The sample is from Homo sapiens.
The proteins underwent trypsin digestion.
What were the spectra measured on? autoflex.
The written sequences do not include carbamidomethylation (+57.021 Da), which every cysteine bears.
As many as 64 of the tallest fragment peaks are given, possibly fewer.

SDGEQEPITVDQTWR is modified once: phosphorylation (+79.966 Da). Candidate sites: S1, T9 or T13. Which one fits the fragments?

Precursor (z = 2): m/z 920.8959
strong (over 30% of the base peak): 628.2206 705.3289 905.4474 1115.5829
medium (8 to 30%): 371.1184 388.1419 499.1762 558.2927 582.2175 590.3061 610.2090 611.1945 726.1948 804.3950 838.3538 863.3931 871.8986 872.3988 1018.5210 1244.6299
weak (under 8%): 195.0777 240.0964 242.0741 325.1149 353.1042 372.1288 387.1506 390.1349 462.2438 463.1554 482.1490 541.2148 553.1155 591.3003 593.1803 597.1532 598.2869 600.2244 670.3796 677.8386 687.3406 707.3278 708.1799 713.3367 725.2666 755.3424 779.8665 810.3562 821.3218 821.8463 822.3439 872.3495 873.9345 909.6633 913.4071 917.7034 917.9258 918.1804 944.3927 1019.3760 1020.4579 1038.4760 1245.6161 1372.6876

The modification is placed on S1, which gives S(+79.97)DGEQEPITVDQTWR. A modification at S1 accounts for b6 at 726.1948, y7 at 905.4474 and y9 at 1115.5829, whereas one at T9 does not. A fit to y5 at 705.3289, y7 at 905.4474 and y9 at 1115.5829 is obtained with S1 and not with T13.

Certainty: secure, 99%
What each peak is:
242.0741 b3-H3PO4
371.1184 b4-H3PO4
387.1506 int. EQE
462.2438 y3
499.1762 b5-H3PO4
558.2927 y9^2+
590.3061 y4
597.1532 b5
628.2206 b6-H3PO4
677.8386 y11-H2O^2+
705.3289 y5
708.1799 b6-H2O
725.2666 b7-H3PO4
726.1948 b6
779.8665 y13^2+
804.3950 y6
838.3538 b8-H3PO4
871.8986 prec-H3PO4^2+
872.3988 prec-H3PO4^2+ 13C
905.4474 y7
1018.5210 y8
1019.3760 b9-H2O
1038.4760 b10-H3PO4
1115.5829 y9
1244.6299 y10
1372.6876 y11